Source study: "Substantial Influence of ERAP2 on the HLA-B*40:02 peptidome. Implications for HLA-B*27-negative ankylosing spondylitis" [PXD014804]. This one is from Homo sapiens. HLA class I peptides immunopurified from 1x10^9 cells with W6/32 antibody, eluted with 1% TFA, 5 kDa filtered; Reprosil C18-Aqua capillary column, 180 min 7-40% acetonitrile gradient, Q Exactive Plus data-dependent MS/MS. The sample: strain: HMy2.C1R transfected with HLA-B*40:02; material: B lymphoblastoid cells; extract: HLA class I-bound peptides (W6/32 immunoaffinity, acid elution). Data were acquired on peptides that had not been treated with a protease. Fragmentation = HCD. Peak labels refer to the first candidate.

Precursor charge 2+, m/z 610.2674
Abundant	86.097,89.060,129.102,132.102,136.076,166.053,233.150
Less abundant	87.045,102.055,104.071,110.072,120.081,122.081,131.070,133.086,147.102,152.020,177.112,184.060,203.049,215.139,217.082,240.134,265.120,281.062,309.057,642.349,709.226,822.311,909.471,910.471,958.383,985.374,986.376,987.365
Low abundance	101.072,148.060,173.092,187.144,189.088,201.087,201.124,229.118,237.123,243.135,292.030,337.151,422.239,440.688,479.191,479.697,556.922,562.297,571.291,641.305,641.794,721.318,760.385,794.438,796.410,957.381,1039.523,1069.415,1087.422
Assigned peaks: {"166.053": "y(1) +M(ox)", "265.120": "y(2) +V", "217.082": "b(2) +SE", "721.318": "b(6)", "201.124": "y(2)-CH4SO", "189.088": "a(2)", "102.055": "imm. E", "120.081": "imm. F"}
Peptide: SENKFDFSVM(ox)
P(correct): 0.65
Neutral mass: 1218.520 Da